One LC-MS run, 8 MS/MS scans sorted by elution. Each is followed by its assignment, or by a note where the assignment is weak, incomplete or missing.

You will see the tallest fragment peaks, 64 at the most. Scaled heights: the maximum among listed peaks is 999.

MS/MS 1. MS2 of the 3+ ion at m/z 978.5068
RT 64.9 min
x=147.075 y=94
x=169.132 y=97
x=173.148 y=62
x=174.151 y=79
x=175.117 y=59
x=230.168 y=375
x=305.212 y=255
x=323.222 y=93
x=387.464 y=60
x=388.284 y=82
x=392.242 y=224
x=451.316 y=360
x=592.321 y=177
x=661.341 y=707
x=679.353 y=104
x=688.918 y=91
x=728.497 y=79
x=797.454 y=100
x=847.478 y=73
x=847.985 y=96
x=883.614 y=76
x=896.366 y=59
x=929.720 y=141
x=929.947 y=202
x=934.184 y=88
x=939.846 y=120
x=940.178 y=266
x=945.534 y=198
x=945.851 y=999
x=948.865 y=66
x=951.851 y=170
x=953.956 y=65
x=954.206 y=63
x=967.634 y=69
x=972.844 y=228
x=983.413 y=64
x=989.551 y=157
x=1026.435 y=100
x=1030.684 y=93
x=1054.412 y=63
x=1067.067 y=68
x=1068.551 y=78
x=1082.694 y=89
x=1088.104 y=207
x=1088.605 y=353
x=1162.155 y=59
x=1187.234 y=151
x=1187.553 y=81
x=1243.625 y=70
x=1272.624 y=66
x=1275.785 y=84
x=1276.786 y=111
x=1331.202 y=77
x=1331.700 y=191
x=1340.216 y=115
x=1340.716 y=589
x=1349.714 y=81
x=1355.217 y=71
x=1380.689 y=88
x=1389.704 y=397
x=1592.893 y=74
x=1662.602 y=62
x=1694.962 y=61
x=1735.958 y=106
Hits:
1. [+304.2071]-SAES[+79.9663]PTSPVTSETGSTFK[+304.2071]K[+304.2071], probability 0.75
2. [+304.2071]-SAESPTS[+79.9663]PVTSETGSTFK[+304.2071]K[+304.2071], probability 0.20
Too few site-determining ions to place the modification firmly.
Peak assignments under the best match: 945.851 [precursor-H3PO4+++]; 661.341 [b(4)-H3PO4]; 451.316 [y(1)]; 1088.605 [y(15)++ isotope]; 305.212 [intact tag]; 392.242 [b(1)]; 1088.104 [y(15)++]; 945.534 [y(12)++]; 592.321 [b(3)]; 1276.786 [y(6) isotope]; 1026.435 [b(7)-H2O]; 847.985 [y(10)++ isotope]; 1030.684 [y(3)]; 688.918 [y(7)++]; 1275.785 [y(6)]; 883.614 [y(2)]; 1592.893 [y(9)]; 847.478 [y(10)++]; 1243.625 [b(10)-H3PO4]

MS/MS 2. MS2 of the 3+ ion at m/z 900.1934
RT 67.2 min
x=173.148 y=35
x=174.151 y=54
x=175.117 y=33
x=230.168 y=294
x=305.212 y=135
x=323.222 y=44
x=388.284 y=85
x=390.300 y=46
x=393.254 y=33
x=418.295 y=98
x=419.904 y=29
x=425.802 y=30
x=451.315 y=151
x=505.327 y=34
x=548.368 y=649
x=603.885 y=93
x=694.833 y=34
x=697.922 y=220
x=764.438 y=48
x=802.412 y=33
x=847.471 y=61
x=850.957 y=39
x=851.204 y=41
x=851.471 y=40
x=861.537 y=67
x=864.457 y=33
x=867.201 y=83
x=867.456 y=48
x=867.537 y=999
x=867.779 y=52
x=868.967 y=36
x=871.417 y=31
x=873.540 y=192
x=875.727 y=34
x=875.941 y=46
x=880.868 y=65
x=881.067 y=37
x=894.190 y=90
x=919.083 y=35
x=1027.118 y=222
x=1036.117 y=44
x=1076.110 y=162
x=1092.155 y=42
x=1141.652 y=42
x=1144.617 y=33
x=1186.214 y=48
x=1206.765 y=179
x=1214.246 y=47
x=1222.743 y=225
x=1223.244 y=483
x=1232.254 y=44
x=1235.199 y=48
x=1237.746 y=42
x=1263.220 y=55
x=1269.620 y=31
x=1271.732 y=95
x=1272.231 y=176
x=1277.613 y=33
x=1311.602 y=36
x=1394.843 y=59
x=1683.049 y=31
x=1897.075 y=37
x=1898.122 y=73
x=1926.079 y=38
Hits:
1. [+304.2071]-ISLSK[+304.2071]S[+79.9663]PTK[+304.2071]TDPK[+304.2071], probability 0.85
2. [+304.2071]-ISLS[+79.9663]K[+304.2071]SPTK[+304.2071]TDPK[+304.2071], probability 0.10
Too few site-determining ions to place the modification firmly.
Peak assignments under the best match: 867.537 [precursor-H3PO4+++]; 548.368 [y(2)]; 1027.118 [b(11)-H3PO4++]; 697.922 [y(7)++]; 1206.765 [b(6)-H3PO4]; 1076.110 [b(11)++]; 451.315 [y(1)]; 305.212 [intact tag]; 418.295 [b(1)]; 603.885 [b(6)-H3PO4++]; 894.190 [precursor-H2O+++]; 847.471 [internal PTK[+304.2071]TD]; 1394.843 [y(7)]; 764.438 [y(4)]; 390.300 [a(1)]; 1092.155 [y(12)-H3PO4++]; 919.083 [b(9)-H3PO4++]; 505.327 [b(2)]

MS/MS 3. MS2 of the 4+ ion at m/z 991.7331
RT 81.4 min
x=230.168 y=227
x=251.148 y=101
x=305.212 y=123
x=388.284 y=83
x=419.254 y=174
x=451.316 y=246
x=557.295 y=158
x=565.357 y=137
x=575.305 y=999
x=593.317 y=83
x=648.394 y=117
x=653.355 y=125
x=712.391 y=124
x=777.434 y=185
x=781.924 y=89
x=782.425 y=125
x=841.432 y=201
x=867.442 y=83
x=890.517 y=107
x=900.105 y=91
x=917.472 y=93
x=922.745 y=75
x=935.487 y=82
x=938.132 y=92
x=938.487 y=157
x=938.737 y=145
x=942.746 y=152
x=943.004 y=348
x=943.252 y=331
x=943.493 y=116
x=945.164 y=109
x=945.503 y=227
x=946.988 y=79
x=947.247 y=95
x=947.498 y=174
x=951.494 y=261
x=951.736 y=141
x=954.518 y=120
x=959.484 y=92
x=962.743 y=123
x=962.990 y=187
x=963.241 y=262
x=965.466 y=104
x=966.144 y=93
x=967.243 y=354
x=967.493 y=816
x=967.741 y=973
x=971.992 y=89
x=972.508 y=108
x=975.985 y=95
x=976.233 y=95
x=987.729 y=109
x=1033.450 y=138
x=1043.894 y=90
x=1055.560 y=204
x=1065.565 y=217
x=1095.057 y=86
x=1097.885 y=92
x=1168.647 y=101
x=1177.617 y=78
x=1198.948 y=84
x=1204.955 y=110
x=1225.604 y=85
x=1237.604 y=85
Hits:
1. [+304.2071]-NSS[+79.9663]PPPS[+79.9663]PNK[+304.2071]NNNAVDSGIHLTIEM[+15.9949]NK[+304.2071], probability 0.85
2. [+304.2071]-NS[+79.9663]SPPPS[+79.9663]PNK[+304.2071]NNNAVDSGIHLTIEM[+15.9949]NK[+304.2071], probability 0.10
Too few site-determining ions to place the modification firmly.
Peak assignments under the best match: 575.305 [b(3)-H3PO4]; 967.741 [precursor-H3PO4++++ 2nd isotope]; 967.493 [precursor-H3PO4++++ isotope]; 967.243 [precursor-H3PO4++++]; 451.316 [y(1)]; 945.503 [y(20)+++ isotope]; 1055.560 [y(6)]; 841.432 [y(4)]; 777.434 [y(4)-CH4SO]; 419.254 [b(1)]; 1033.450 [b(7)-H3PO4]; 565.357 [y(2)]; 782.425 [y(11)++ isotope]; 653.355 [y(8)++]; 712.391 [y(3)]; 305.212 [intact tag]; 954.518 [y(5)]; 648.394 [y(3)-CH4SO]; 945.164 [y(20)+++]; 972.508 [y(15)-H2O++]; 890.517 [y(5)-CH4SO]; 1168.647 [y(7)]; 1097.885 [y(24)+++]; 781.924 [y(11)++]

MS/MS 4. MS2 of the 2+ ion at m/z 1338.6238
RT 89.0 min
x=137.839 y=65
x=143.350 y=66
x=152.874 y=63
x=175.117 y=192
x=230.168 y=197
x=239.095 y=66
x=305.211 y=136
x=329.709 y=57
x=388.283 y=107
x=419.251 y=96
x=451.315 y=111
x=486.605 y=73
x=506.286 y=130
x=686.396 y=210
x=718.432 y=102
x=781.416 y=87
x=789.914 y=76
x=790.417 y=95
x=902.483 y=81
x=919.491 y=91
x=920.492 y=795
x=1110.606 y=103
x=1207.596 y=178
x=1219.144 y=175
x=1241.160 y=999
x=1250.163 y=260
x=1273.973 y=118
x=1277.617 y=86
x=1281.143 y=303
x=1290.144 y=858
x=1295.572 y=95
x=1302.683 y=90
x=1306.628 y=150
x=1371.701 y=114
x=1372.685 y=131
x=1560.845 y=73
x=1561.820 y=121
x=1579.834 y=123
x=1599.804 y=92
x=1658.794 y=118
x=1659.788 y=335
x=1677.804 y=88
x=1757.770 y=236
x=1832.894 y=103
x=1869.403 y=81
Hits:
1. [+304.2071]-NSVLSDPGLDS[+79.9663]PRTS[+79.9663]PVIMAR, probability 0.70
2. [+304.2071]-NSVLSDPGLDSPRT[+79.9663]S[+79.9663]PVIMAR, probability 0.10
3. other, probability 0.20
Too few site-determining ions to place the modification firmly.
Peak assignments under the best match: 920.492 [b(6)]; 686.396 [y(6)]; 175.117 [y(1)]; 1207.596 [y(10)]; 305.211 [intact tag]; 506.286 [b(2)]; 1658.794 [y(15)-H3PO4]; 1371.701 [b(11)-H3PO4]; 718.432 [b(4)]; 419.251 [b(1)]; 1302.683 [b(10)]; 902.483 [b(6)-H2O]

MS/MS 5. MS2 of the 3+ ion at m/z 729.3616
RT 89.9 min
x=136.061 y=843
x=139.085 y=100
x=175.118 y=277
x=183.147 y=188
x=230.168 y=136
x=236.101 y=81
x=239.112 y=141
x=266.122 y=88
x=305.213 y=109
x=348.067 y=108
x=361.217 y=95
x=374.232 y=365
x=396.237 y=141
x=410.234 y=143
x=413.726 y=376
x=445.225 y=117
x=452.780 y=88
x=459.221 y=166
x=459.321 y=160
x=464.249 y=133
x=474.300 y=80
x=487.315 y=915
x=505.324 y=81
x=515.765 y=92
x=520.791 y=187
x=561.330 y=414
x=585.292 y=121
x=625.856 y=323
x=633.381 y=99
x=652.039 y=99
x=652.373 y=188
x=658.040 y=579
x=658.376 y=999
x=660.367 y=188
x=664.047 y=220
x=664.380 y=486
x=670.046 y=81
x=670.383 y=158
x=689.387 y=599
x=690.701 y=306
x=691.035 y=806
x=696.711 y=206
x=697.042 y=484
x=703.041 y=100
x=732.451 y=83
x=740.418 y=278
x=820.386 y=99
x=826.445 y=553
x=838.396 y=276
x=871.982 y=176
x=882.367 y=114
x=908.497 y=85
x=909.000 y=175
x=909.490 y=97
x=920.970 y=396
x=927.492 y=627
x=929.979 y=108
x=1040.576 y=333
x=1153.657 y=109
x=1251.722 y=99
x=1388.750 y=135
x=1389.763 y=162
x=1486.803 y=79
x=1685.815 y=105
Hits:
1. [+304.2071]-S[+79.9663]LPSS[+79.9663]PLLTHQSISVR, probability 0.90
Peak assignments: 487.315 [b(2)-H3PO4]; 927.492 [y(8)]; 689.387 [y(6)]; 826.445 [y(7)]; 697.042 [precursor-H3PO4+++ isotope]; 561.330 [y(5)]; 413.726 [y(7)++]; 1040.576 [y(9)]; 625.856 [y(11)++]; 175.118 [y(1)]; 838.396 [b(5)-H3PO4]; 696.711 [precursor-H3PO4+++]; 660.367 [y(12)-H3PO4++]; 520.791 [y(9)++]; 464.249 [y(8)++]; 585.292 [b(2)]; 305.213 [intact tag]; 1153.657 [y(10)]; 361.217 [y(3)]; 474.300 [y(4)]

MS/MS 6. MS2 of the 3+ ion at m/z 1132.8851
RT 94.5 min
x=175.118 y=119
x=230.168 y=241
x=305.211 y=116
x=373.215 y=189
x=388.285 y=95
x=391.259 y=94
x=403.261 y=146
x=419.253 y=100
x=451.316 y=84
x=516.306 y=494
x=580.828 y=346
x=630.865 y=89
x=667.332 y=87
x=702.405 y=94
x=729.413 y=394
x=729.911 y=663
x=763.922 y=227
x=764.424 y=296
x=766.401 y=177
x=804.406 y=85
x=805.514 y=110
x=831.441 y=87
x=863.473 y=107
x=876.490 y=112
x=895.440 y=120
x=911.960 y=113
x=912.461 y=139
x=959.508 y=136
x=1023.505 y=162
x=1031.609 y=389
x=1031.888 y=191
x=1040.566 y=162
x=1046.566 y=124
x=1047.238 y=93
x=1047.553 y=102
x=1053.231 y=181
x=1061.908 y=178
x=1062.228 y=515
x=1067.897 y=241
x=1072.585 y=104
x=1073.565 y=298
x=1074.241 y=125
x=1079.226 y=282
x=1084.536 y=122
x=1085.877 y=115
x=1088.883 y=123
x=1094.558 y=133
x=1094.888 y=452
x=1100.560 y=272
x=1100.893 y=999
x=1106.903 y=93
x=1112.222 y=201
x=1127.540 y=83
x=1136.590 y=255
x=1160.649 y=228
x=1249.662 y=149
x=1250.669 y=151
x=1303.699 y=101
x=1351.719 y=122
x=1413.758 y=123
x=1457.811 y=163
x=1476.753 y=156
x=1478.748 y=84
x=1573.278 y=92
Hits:
1. [+304.2071]-NM[+15.9949]TVEQLLTGS[+79.9663]PTS[+79.9663]PTVEPEK[+304.2071]PTR, probability 0.90
2. [+304.2071]-NM[+15.9949]TVEQLLT[+79.9663]GSPTS[+79.9663]PTVEPEK[+304.2071]PTR, probability 0.05
Too few site-determining ions to place the modification firmly.
Peak assignments under the best match: 729.911 [y(10)++ isotope]; 516.306 [y(6)++]; 729.413 [y(10)++]; 1031.609 [y(6)]; 580.828 [y(7)++]; 764.424 [y(11)-H3PO4++ isotope]; 1136.590 [b(7)]; 1160.649 [y(7)]; 763.922 [y(11)-H3PO4++]; 373.215 [y(3)]; 766.401 [b(4)]; 1457.811 [y(10)]; 1023.505 [b(6)]; 1476.753 [b(11)-H3PO4]; 1250.669 [b(8) isotope]; 1249.662 [b(8)]; 403.261 [y(4)++]; 912.461 [y(13)++ isotope]; 959.508 [b(6)-CH4SO]; 895.440 [b(5)]; 175.118 [y(1)]; 305.211 [intact tag]; 911.960 [y(13)++]; 805.514 [y(4)]; 1072.585 [b(7)-CH4SO]; 419.253 [b(1)]; 702.405 [b(4)-CH4SO]; 391.259 [a(1)]; 831.441 [b(5)-CH4SO]; 667.332 [b(3)]; 804.406 [y(11)-NH3++]

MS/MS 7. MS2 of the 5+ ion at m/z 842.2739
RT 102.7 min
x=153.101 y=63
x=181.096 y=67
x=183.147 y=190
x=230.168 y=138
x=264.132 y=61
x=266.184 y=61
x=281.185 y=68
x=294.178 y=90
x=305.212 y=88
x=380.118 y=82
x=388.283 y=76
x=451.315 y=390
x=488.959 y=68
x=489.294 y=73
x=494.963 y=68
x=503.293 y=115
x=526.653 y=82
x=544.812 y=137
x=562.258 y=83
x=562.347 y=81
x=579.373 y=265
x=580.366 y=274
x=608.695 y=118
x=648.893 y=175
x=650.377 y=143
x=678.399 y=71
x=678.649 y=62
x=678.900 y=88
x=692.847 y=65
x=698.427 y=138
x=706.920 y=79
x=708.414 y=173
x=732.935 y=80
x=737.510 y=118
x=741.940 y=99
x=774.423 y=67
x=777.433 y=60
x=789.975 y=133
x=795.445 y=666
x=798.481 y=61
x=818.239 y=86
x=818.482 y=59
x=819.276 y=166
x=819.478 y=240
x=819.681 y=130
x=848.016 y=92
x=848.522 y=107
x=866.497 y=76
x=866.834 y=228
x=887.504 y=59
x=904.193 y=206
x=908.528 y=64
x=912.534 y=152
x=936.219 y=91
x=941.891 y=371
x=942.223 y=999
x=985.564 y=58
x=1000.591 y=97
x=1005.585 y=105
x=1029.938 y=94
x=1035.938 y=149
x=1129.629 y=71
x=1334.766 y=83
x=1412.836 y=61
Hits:
1. [+304.2071]-K[+304.2071]PLPDHVSIVEPK[+304.2071]DEILPTT[+79.9663]PISEQK[+304.2071], probability 0.90
2. [+304.2071]-K[+304.2071]PLPDHVSIVEPK[+304.2071]DEILPT[+79.9663]TPISEQK[+304.2071], probability 0.05
Too few site-determining ions to place the modification firmly.
Peak assignments under the best match: 942.223 [b(17)+++ isotope]; 795.445 [y(4)]; 451.315 [y(1)]; 941.891 [b(17)+++]; 580.366 [b(5)++]; 579.373 [y(2)]; 866.834 [b(15)+++ isotope]; 904.193 [b(16)+++]; 648.893 [b(6)++]; 708.414 [y(3)]; 912.534 [b(11)++]; 698.427 [b(7)++]; 544.812 [y(7)-H3PO4++]; 789.975 [b(9)-NH3++]; 608.695 [b(11)+++]; 737.510 [b(1)]; 503.293 [y(6)++]; 848.522 [b(10)++ isotope]; 1005.585 [y(6)]; 741.940 [b(8)++]; 1000.591 [internal PK[+304.2071]DEIL]; 848.016 [b(10)++]; 305.212 [intact tag]; 380.118 [internal PTT[+79.9663]]; 562.347 [y(2)-NH3]; 732.935 [b(8)-H2O++]; 866.497 [b(15)+++]; 494.963 [b(8)+++]; 774.423 [internal EPK[+304.2071]D]; 692.847 [y(9)++]; 908.528 [y(5)]; 798.481 [b(9)++]; 777.433 [y(4)-H2O]; 887.504 [internal PK[+304.2071]DEI]

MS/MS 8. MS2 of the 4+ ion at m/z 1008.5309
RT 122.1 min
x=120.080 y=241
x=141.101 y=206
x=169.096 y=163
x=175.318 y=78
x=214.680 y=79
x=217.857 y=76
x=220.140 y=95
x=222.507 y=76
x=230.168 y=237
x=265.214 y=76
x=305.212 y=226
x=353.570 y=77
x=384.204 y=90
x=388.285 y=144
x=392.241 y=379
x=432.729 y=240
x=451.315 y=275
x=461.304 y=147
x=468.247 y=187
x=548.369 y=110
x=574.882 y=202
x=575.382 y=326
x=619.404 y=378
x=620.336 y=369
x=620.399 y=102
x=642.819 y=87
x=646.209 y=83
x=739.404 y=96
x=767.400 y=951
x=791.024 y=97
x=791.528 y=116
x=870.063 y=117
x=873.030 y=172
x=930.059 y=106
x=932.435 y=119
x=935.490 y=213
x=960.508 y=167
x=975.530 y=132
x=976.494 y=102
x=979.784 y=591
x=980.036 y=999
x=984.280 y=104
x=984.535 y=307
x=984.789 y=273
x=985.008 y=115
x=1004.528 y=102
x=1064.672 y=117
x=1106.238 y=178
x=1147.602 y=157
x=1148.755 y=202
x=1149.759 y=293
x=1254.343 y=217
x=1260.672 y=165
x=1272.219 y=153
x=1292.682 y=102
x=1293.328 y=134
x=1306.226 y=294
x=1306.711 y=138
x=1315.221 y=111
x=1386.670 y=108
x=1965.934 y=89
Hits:
1. [+304.2071]-SPMFPALGEAS[+79.9663]SDDDLFQSAK[+304.2071]PK[+304.2071]PAK[+304.2071], probability 0.45
2. [+304.2071]-SPMFPALGEASS[+79.9663]DDDLFQSAK[+304.2071]PK[+304.2071]PAK[+304.2071], probability 0.40
3. other, probability 0.15
Too few site-determining ions to place the modification firmly.
Peak assignments under the best match: 767.400 [b(4)]; 392.241 [b(1)]; 619.404 [y(3)]; 620.336 [b(3)]; 451.315 [y(1)]; 120.080 [Imm-F]; 305.212 [intact tag]; 935.490 [b(6)]; 574.882 [y(5)++]; 1148.755 [y(5)]; 461.304 [a(2)]; 870.063 [y(8)++]; 791.528 [y(6)++ isotope]; 791.024 [y(6)++]; 739.404 [a(4)]

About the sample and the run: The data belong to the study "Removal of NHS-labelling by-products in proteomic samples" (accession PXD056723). The study's record names Homo sapiens and Bos taurus. The study develops a post-labelling treatment to reverse over-labelling of serine, threonine and tyrosine residues by NHS-ester isobaric (TMT) reagents, aiming to improve identification and quantitation. A BSA/casein digest was treated with methanol, ammonium hydroxide, hydroxylamine or methylamine, and TMTpro-labelled Expi293 human cell peptides were quenched with Tris, hydroxylamine or methylamine, then pooled and phospho-enriched to test compatibility with phosphopeptides. Tryptic digests labelled with TMTpro, quenched/treated with Tris, hydroxylamine or methylamine (or methanol, ammonium hydroxide for protein mix, 3 h); channels pooled and phosphopeptides enriched with magnetic Zr IMAC beads; LC-MS/MS on Orbitrap Ascend. Experimental condition: strain: Expi293; material: cell line tryptic peptides; treatment: pooled quench conditions; extract: phosphopeptide enriched (Zr IMAC); pooled channels: Tris, hydroxylamine, methylamine quench. Proteins were subjected to digestion with trypsin. Spectra were acquired by HCD fragmentation; the instrument was Orbitrap Ascend.